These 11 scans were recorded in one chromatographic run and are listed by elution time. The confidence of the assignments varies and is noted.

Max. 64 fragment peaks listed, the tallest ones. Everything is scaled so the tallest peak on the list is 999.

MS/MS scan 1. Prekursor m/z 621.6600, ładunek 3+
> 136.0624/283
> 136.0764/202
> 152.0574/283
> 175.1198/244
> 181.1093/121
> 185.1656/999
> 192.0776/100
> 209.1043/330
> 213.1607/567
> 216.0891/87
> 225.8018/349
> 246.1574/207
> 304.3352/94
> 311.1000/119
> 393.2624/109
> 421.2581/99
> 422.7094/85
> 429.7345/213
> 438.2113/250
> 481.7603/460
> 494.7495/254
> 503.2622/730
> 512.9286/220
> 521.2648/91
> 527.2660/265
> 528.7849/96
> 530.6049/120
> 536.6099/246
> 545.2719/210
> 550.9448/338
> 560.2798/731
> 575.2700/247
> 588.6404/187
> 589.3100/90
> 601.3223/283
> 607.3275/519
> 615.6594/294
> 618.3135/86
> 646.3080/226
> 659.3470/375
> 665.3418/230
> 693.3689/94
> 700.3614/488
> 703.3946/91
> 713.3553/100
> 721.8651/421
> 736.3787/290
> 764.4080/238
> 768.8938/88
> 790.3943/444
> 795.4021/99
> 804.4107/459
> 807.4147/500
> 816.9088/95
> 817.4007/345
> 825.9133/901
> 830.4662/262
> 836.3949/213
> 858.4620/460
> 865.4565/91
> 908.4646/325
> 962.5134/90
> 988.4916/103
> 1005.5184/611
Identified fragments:
* 175.1198 = y1
* 665.3418 = y5
* 736.3787 = y6
* 807.4147 = y7
* 908.4646 = y8
* 1005.5184 = y9
* 503.2622 = y9++
* 721.8651 = y13++
* 790.3943 = y14++
* 527.2660 = y14+++
* 825.9133 = y15++
* 550.9448 = y15+++
* 588.6404 = y16+++
* 213.1607 = b2
* 421.2581 = b4
* 858.4620 = b8
* 429.7345 = b8++
* 528.7849 = b10++
* 988.4916 = y9-NH3
* 494.7495 = y9-NH3++
* 713.3553 = y13-NH3++
* 816.9088 = y15-H2O++
* 817.4007 = y15-NH3++
* 703.3946 = b7-H2O
* 185.1656 = a2
* 393.2624 = a4
* 830.4662 = a8
* 615.6594 = precursor-H2O+++
* 181.1093 = internal AH-CO
* 209.1043 = internal AH
* 438.2113 = internal HGKD
Likeliest peptide: VIAHGKDHPTAATK[Carbamyl]MSR, probability 85%
Error: +0.0 ppm | Source protein: Pyruvate carboxylase, mitochondrial (PC, P11498) | Position in protein: 429-445 | Taxon: Homo sapiens | Measured neutral mass: 1861.958 Da

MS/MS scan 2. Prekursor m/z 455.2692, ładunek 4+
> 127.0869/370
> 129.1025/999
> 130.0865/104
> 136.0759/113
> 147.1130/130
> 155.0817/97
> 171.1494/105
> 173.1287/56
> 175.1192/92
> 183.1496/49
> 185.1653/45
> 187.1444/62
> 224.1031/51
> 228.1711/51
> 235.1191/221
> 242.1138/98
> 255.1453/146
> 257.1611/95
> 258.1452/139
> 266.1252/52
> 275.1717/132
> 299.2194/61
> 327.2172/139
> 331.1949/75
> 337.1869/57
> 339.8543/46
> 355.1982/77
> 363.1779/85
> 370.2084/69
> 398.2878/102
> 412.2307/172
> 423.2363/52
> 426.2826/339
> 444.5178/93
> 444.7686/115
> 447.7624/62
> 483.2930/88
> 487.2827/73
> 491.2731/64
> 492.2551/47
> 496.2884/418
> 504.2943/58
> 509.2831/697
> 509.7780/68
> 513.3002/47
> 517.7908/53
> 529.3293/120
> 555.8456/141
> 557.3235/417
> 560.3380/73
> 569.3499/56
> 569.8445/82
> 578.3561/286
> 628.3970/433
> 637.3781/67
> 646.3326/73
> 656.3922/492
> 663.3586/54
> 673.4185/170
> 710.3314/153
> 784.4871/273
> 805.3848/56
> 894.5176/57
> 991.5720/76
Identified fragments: no assignments
Likeliest peptide: none found
Measured neutral mass: 1817.048 Da

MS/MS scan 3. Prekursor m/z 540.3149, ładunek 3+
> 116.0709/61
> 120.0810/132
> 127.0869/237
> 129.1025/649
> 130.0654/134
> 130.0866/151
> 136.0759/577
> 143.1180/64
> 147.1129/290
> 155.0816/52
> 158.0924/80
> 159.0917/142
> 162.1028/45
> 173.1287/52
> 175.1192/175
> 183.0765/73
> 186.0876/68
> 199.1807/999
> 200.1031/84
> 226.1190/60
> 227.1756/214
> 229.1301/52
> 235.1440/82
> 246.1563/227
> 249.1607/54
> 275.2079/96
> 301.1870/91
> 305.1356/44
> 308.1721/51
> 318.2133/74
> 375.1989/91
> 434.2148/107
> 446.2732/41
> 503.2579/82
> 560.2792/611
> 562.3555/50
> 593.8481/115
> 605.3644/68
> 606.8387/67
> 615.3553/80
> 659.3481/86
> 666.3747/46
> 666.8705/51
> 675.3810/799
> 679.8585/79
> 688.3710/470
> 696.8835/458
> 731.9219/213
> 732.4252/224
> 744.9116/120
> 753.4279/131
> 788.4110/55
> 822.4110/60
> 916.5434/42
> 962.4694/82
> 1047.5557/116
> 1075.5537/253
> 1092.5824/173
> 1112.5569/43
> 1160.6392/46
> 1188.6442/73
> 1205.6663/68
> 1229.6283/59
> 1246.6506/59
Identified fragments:
* 147.1129 = y1
* 318.2133 = y2
* 605.3644 = y5
* 615.3553 = y11++
* 696.8835 = y12++
* 753.4279 = y13++
* 227.1756 = b2
* 1188.6442 = b11
* 129.1025 = y1-H2O
* 130.0866 = y1-NH3
* 301.1870 = y2-NH3
* 606.8387 = y11-NH3++
* 688.3710 = y12-NH3++
* 744.9116 = y13-NH3++
* 199.1807 = a2
* 1160.6392 = a11
* 434.2148 = internal YNR
* 136.0759 = imm. Y
Likeliest peptide: LLYNRPGTVSSLK[Carbamyl]K, probability 45%
Measured neutral mass: 1617.923 Da

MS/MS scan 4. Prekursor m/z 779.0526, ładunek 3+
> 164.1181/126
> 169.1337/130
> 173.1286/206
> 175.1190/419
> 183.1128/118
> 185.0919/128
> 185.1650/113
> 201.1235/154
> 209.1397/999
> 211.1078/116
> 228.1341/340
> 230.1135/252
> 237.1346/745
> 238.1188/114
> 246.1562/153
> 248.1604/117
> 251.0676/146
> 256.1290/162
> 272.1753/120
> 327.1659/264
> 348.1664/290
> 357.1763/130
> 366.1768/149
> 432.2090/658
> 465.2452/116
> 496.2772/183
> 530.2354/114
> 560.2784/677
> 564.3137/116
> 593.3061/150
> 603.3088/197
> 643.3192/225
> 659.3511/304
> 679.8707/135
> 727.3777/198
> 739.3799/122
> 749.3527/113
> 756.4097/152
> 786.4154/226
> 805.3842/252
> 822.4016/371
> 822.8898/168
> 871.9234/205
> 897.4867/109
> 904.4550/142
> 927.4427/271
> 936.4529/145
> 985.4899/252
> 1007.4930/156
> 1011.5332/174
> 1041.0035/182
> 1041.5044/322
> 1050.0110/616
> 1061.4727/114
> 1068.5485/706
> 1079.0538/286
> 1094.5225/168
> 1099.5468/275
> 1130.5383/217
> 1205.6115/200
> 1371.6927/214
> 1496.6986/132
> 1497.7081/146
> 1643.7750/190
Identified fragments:
* 175.1190 = y1
* 564.3137 = y4
* 727.3777 = y5
* 897.4867 = y7
* 1011.5332 = y8
* 1068.5485 = y9
* 1205.6115 = y10
* 603.3088 = y10++
* 1496.6986 = y13
* 1643.7750 = y14
* 871.9234 = y15++
* 985.4899 = y17++
* 1050.0110 = y18++
* 1099.5468 = y19++
* 237.1346 = b2
* 366.1768 = b3
* 465.2452 = b4
* 593.3061 = b5
* 1130.5383 = b10
* 927.4427 = y16-NH3++
* 1041.0035 = y18-H2O++
* 1041.5044 = y18-NH3++
* 348.1664 = b3-H2O
* 1007.4930 = b18-H2O++
* 209.1397 = a2
* 228.1341 = internal VQ
* 357.1763 = internal EVQ
* 1497.7081 = y13 iso1
Likeliest peptide: HVEVQVFGD[Dehydrated]HHGNAVYLFER, probability 85%
Error: +2.8 ppm | Source protein: Methylcrotonoyl-CoA carboxylase subunit alpha, mitochondrial (MCCC1, Q96RQ3) | Position in protein: 255-274 | Taxon: Homo sapiens | Measured neutral mass: 2334.136 Da

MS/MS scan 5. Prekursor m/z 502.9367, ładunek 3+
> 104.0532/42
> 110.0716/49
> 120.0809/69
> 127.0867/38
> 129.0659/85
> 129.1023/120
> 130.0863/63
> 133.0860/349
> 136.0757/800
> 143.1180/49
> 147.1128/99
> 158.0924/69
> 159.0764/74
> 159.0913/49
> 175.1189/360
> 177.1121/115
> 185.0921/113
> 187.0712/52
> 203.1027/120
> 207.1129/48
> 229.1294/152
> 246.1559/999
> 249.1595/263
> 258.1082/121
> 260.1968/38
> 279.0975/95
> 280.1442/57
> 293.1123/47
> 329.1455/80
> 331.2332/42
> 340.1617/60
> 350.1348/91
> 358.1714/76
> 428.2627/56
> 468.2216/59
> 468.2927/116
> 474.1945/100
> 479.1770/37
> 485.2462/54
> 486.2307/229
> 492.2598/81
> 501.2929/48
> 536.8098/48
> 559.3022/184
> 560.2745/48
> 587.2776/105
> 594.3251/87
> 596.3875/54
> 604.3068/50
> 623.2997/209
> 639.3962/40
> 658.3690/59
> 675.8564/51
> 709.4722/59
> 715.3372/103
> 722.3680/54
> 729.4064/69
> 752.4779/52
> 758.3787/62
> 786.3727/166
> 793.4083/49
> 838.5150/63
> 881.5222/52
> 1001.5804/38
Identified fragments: no assignments
Likeliest peptide: none found
Measured neutral mass: 1505.788 Da

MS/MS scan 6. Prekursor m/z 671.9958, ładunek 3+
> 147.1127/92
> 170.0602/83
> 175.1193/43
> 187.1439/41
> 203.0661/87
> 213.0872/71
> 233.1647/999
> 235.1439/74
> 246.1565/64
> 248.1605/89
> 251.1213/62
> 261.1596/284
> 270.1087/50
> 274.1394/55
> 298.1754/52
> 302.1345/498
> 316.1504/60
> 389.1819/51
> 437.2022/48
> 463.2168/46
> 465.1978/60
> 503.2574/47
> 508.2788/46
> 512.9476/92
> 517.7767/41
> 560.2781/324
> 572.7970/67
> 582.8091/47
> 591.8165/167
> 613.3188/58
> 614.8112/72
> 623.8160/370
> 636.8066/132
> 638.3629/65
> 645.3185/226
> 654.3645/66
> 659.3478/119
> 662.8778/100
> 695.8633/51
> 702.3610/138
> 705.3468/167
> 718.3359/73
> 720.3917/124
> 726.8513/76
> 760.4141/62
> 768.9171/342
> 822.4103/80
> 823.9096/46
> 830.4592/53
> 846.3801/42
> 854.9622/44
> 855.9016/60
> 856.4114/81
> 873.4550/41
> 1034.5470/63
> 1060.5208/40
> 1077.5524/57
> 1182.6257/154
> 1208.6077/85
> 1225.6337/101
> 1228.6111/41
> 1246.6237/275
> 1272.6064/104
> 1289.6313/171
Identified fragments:
* 147.1127 = y1
* 248.1605 = y2
* 508.2788 = y4
* 702.3610 = y6
* 873.4550 = y7
* 1077.5524 = y9
* 1289.6313 = y11
* 645.3185 = y11++
* 726.8513 = y12++
* 261.1596 = b2
* 463.2168 = b4
* 822.4103 = b7
* 638.3629 = y6-CH4SO
* 1060.5208 = y9-NH3
* 1225.6337 = y11-CH4SO
* 1272.6064 = y11-NH3
* 613.3188 = y11-CH4SO++
* 636.8066 = y11-NH3++
* 718.3359 = y12-NH3++
* 233.1647 = a2
* 270.1087 = internal PDG
* 302.1345 = internal SDV
* 316.1504 = internal LSD
* 465.1978 = internal SDVY
Likeliest peptide: FLSDVYPDGFK[Carbamyl]GHM[Oxidation]LTK, probability 35%
Measured neutral mass: 2012.966 Da

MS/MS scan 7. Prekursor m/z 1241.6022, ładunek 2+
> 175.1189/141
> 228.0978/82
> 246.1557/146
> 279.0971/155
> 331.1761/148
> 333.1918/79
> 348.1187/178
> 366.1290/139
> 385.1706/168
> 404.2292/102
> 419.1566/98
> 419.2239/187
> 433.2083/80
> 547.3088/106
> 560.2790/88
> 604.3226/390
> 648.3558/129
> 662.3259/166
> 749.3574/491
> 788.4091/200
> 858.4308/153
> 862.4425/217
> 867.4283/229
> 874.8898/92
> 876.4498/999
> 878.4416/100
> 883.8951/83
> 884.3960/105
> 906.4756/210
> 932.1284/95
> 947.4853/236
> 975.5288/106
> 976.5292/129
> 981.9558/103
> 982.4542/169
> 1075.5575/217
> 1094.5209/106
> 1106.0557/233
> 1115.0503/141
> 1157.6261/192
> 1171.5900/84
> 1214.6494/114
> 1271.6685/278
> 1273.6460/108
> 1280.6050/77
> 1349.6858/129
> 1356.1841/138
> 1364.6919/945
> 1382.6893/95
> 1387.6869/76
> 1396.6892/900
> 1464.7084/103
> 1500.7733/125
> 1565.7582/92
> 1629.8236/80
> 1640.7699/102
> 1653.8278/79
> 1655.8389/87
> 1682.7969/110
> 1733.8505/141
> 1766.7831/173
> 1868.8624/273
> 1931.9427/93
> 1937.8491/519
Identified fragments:
* 547.3088 = y5
* 648.3558 = y6
* 876.4498 = y8
* 947.4853 = y9
* 1157.6261 = y11
* 1214.6494 = y12
* 1271.6685 = y13
* 1500.7733 = y15
* 1629.8236 = y16
* 858.4308 = y8-H2O
* 1382.6893 = y14-NH3
* 1094.5209 = y22-H2O++
* 433.2083 = b4-H2O
Likeliest peptide: YLSSVSSQ[Deamidated]ETQGGPLAPMTGTIEK, probability 45% / YLSSVSSQETQGGPLAPMTGTIEK as its M+1 isotope, probability 25%
Deamidation and a 13C precursor both add about 1 Da.
Measured neutral mass: 2481.190 Da

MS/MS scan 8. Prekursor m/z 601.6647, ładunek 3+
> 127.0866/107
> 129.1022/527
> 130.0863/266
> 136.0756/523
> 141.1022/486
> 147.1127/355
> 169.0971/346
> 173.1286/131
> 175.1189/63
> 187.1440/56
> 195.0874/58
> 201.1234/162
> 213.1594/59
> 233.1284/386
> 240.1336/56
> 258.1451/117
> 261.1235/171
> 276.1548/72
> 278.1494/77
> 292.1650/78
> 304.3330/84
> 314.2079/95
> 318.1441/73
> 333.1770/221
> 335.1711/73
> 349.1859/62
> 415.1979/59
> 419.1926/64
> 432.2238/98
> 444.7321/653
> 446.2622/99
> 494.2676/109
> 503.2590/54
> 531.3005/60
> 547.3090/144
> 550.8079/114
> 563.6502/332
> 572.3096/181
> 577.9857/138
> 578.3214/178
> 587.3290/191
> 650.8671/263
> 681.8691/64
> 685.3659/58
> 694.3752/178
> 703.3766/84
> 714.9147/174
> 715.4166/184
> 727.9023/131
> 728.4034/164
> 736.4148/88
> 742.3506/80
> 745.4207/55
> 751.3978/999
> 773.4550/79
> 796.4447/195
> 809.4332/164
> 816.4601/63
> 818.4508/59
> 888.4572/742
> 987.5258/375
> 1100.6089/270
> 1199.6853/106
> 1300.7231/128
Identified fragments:
* 147.1127 = y1
* 276.1548 = y2
* 333.1770 = y3
* 446.2622 = y4
* 547.3090 = y5
* 694.3752 = y6
* 751.3978 = y7
* 888.4572 = y8
* 444.7321 = y8++
* 987.5258 = y9
* 494.2676 = y9++
* 1100.6089 = y10
* 550.8079 = y10++
* 1199.6853 = y11
* 1300.7231 = y12
* 650.8671 = y12++
* 736.4148 = y13++
* 577.9857 = y15+++
* 169.0971 = b2
* 503.2590 = b4
* 703.3766 = b6
* 816.4601 = b7
* 129.1022 = y1-H2O
* 130.0863 = y1-NH3
* 258.1451 = y2-H2O
* 727.9023 = y13-NH3++
* 809.4332 = y14-NH3++
* 685.3659 = b6-H2O
* 141.1022 = a2
* 173.1286 = internal TV-CO
* 195.0874 = internal HG
* 201.1234 = internal TV
* 213.1594 = internal VI
* 233.1284 = internal PY-CO
* 261.1235 = internal PY
* 314.2079 = internal TVI
* 335.1711 = internal YK[Carbamyl]
* 432.2238 = internal PYK[Carbamyl]
* 745.4207 = internal PYK[Carbamyl]TVI
* 136.0756 = imm. Y
* 578.3214 = y15+++ iso1
* 728.4034 = y13-NH3++ iso1
Likeliest peptide: APYK[Carbamyl]TVIVHGFTLGEK, probability 80% / [Carbamyl]-APYKTVIVHGFTLGEK, probability 10%
Localization is not certain.
Source protein: Isoleucine--tRNA ligase, mitochondrial (IARS2, Q9NSE4) | Position in protein: 646-661 | Taxon: Homo sapiens | Measured neutral mass: 1801.972 Da

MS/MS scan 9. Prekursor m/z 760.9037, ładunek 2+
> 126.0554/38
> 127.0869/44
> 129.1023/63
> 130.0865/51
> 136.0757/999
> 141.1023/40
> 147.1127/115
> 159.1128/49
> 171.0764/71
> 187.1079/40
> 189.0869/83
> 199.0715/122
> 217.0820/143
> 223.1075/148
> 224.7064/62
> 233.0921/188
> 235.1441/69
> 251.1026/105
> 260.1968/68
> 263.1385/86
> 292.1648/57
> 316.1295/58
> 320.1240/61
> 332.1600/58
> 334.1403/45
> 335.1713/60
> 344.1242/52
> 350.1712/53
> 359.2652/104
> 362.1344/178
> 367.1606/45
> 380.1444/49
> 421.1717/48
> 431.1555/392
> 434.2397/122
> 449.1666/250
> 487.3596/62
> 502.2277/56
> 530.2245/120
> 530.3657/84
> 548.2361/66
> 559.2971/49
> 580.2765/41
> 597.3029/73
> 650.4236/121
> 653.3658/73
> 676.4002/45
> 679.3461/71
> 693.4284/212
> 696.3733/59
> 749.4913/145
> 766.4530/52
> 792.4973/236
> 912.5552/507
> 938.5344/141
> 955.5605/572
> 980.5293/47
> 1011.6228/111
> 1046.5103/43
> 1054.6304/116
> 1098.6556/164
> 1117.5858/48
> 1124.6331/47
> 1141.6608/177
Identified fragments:
* 147.1127 = y1
* 260.1968 = y2
* 359.2652 = y3
* 530.3657 = y4
* 693.4284 = y5
* 792.4973 = y6
* 955.5605 = y7
* 1054.6304 = y8
* 1141.6608 = y9
* 217.0820 = b2
* 380.1444 = b3
* 129.1023 = y1-H2O
* 130.0865 = y1-NH3
* 676.4002 = y5-NH3
* 938.5344 = y7-NH3
* 1124.6331 = y9-NH3
* 199.0715 = b2-H2O
* 362.1344 = b3-H2O
* 449.1666 = b4-H2O
* 548.2361 = b5-H2O
* 189.0869 = a2
* 159.1128 = internal SV-CO
* 187.1079 = internal SV
* 223.1075 = internal SY-CO
* 233.0921 = internal SY-H2O
* 235.1441 = internal VY-CO
* 251.1026 = internal SY
* 263.1385 = internal VY
* 332.1600 = internal YSV-H2O
* 335.1713 = internal YK[Carbamyl]
* 350.1712 = internal YSV
* 434.2397 = internal VYK[Carbamyl]
* 597.3029 = internal YVYK[Carbamyl]
* 136.0757 = imm. Y
Likeliest peptide: ESYSVYVYK[Carbamyl]VLK, probability 90%
Error: +0.4 ppm | Measured neutral mass: 1519.793 Da

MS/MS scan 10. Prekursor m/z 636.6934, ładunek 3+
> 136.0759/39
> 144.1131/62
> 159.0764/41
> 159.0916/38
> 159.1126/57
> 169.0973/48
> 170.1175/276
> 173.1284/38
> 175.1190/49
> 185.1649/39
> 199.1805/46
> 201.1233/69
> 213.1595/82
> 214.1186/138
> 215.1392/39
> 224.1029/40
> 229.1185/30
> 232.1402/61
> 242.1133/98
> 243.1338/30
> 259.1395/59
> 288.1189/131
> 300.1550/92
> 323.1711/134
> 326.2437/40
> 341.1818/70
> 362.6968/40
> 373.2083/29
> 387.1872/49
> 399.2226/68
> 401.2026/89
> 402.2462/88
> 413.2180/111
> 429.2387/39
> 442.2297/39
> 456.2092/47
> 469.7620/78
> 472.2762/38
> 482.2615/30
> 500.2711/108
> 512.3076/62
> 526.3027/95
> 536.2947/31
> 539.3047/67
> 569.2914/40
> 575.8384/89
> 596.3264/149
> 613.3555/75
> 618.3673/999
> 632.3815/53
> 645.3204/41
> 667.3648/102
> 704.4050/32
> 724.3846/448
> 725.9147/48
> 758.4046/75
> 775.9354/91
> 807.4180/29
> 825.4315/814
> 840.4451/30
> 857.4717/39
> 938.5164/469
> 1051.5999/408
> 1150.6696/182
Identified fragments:
* 175.1190 = y1
* 232.1402 = y2
* 402.2462 = y4
* 539.3047 = y5
* 596.3264 = y6
* 667.3648 = y7
* 724.3846 = y8
* 362.6968 = y8++
* 825.4315 = y9
* 413.2180 = y9++
* 938.5164 = y10
* 469.7620 = y10++
* 1051.5999 = y11
* 526.3027 = y11++
* 1150.6696 = y12
* 575.8384 = y12++
* 632.3815 = y13++
* 775.9354 = y16++
* 259.1395 = b2
* 645.3204 = b6
* 758.4046 = b7
* 857.4717 = b8
* 429.2387 = b8++
* 807.4180 = y9-H2O
* 242.1133 = b2-NH3
* 341.1818 = b3-NH3
* 442.2297 = b4-NH3
* 840.4451 = b8-NH3
* 144.1131 = a1
* 159.0764 = internal TG
* 173.1284 = internal VT-CO
* 185.1649 = internal IV-CO
* 201.1233 = internal VT
* 213.1595 = internal IV
* 215.1392 = internal IT
* 243.1338 = internal EI
* 288.1189 = internal TGE
* 300.1550 = internal GEI
* 326.2437 = internal IVL
* 387.1872 = internal VTGE
* 399.2226 = internal GEIV
* 401.2026 = internal TGEI
Likeliest peptide: K[Carbamyl]SVTGEIVLITGAGHGIGR, probability 50% / [Carbamyl]-KSVTGEIVLITGAGHGIGR, probability 40%
Localization is not certain.
Source protein: Estradiol 17-beta-dehydrogenase 11 (HSD17B11, Q8NBQ5) | Position in protein: 32-50 | Taxon: Homo sapiens | Measured neutral mass: 1907.058 Da

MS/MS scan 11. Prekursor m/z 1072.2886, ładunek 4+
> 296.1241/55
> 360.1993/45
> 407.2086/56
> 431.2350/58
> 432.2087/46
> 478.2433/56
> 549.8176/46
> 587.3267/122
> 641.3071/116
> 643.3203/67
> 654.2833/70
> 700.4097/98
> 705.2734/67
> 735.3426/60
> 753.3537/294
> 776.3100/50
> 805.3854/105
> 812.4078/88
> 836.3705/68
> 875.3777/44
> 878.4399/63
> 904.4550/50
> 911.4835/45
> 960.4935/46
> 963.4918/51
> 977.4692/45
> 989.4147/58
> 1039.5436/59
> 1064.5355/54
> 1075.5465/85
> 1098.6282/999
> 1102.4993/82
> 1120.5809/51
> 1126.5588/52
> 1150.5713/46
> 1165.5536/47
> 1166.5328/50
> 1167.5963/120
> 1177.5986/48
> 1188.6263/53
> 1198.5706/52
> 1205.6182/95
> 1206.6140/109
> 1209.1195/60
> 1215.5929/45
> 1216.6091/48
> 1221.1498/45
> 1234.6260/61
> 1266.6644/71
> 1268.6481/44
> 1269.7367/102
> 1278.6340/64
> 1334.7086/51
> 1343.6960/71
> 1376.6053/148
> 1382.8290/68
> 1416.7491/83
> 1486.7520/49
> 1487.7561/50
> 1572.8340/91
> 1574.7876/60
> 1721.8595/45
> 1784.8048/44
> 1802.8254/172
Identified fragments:
* 360.1993 = y4
* 431.2350 = y5
* 587.3267 = y7
* 700.4097 = y8
* 1098.6282 = y12
* 549.8176 = y12++
* 1269.7367 = y13
* 1376.6053 = b12
* 1802.8254 = b16
* 836.3705 = b15-H2O++
* 1784.8048 = b16-H2O
* 641.3071 = internal PFTHSA
* 705.2734 = internal PDTFED
Likeliest peptide: IDSYQEPFTHSAPESIPDTFEDAVNILK[Carbamyl]PSTIIGVAGAGR, probability 40%
Measured neutral mass: 4285.125 Da

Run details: organism=Homo sapiens. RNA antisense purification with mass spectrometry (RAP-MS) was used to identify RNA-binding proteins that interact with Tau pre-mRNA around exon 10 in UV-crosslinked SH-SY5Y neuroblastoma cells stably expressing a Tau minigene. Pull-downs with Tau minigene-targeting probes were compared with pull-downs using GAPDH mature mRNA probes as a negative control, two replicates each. Recorded for this sample: strain: SH-SY5Y; material: cells; genotype: stably expressing Tau minigene; treatment: Tau minigene pre-mRNA probe pull-down; extract: RNA antisense purification after UV crosslinking. Digest: trypsin. How were the spectra acquired? On Q Exactive HF, using HCD.